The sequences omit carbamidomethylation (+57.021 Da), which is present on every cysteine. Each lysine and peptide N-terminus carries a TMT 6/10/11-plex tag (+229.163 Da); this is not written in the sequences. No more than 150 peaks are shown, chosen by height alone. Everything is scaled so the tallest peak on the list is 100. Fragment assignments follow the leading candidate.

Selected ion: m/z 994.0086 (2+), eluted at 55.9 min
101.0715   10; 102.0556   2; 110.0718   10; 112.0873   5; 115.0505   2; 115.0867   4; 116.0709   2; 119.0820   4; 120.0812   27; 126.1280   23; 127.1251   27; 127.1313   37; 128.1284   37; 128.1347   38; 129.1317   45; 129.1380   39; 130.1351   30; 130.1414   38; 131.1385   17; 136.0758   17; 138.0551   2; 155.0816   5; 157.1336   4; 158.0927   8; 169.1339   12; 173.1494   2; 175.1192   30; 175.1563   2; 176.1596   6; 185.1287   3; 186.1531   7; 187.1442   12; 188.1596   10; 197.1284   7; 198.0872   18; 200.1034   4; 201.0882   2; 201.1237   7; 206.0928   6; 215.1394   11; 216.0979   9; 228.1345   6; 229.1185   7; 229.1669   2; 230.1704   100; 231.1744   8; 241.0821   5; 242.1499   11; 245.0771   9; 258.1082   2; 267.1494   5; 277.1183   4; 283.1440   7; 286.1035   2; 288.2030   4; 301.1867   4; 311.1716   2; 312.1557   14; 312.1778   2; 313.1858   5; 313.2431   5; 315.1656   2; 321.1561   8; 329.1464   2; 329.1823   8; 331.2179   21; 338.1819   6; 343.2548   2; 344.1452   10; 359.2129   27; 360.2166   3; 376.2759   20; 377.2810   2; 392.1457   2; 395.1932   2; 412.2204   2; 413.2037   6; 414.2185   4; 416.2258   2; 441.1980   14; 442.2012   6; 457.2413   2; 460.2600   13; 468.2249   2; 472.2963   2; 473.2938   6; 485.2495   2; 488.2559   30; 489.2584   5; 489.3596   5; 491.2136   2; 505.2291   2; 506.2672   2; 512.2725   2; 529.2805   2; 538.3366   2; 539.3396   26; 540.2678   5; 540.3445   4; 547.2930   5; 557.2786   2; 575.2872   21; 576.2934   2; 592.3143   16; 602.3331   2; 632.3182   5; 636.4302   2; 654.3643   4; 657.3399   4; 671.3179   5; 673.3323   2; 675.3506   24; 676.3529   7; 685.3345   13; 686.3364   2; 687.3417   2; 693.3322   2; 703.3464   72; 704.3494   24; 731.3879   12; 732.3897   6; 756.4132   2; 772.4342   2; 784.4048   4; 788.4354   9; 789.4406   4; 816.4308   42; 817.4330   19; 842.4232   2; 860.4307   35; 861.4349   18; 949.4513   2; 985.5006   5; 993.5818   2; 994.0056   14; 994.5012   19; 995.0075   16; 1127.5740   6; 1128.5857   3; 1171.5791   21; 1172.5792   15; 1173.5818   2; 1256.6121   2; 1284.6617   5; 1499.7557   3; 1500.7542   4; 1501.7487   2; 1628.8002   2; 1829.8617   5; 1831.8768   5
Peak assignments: Q immonium 101.0715, E immonium 102.0556, R-NH3 immonium 112.0873, F immonium 120.0812, tag reporter 126.1280, tag reporter 127.1251, tag reporter 127.1313, tag reporter 128.1284, tag reporter 128.1347, tag reporter 129.1317, tag reporter 129.1380, tag reporter 130.1351, tag reporter 130.1414, tag reporter 131.1385, Y immonium 136.0758, y1-NH3 158.0927, internal-PV-CO 169.1339, y1 175.1192, internal-PV 197.1284, internal-SQ-H2O 198.0872, internal-EV-CO 201.1237, internal-SQ 216.0979, internal-EV 229.1185, tag ion 230.1704, tag ion isotope 231.1744, internal-QI 242.1499, internal-DE 245.0771, internal-SQI-H2O 311.1716, internal-PVD 312.1557, y2-NH3 321.1561, internal-SQI 329.1823, a1 331.2179, y2 338.1819, internal-VDE 344.1452, b1 359.2129, b1 isotope 360.2166, internal-PVDE 441.1980, internal-PVDE isotope 442.2012, a2 460.2600, y3-NH3 468.2249, y3 485.2495, b2 488.2559, b2 isotope 489.2584, internal-DEVF 491.2136, internal-PVDEV 540.2678, a3 547.2930, b3-H2O 557.2786, b3 575.2872, b3 isotope 576.2934, y4 632.3182, a4 675.3506, a4 isotope 676.3529, b4-H2O 685.3345, b4-H2O isotope 686.3364, b4 703.3464, b4 isotope 704.3494, y5 731.3879, y5 isotope 732.3897, a5 788.4354, a5 isotope 789.4406, b5 816.4308, b5 isotope 817.4330, y6-H2O 842.4232, y6 860.4307, y6 isotope 861.4349, parent-NH3^2+ 985.5006, parent^2+ 994.0056, parent^2+ isotope 994.5012, parent^2+ 2nd isotope 995.0075, b8 1127.5740, b8 isotope 1128.5857, y9 1171.5791, y9 isotope 1172.5792, y9 2nd isotope 1173.5818, b9 1256.6121, y10 1284.6617, y12 1499.7557, y12 isotope 1500.7542, y12 2nd isotope 1501.7487, y13 1628.8002
Likeliest peptide: EESQIPVDEVFFYR
ID confidence: 0.99
Formula: C89[13C]4H136N19[15N]O28; Precursor mass error: +4.5 ppm; Intensity explained: 80%; Bond coverage: 11 of 13; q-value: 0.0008; Protein match: CCAAT/enhancer-binding protein zeta (Cebpz, P53569); Organism: Mus musculus

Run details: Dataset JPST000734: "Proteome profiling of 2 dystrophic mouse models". Sample: Mus musculus. Experimental condition: strain: C57BL/6 background; material: tibialis anterior muscle; health: mixed: healthy and Duchenne muscular dystrophy models; multiplexed genotypes: wild type, mdx, mdx52 (3 mice each); fraction: IEF fraction 14. Digestion protease: trypsin. The fragmentation method was HCD, and the measurements were made on Q Exactive.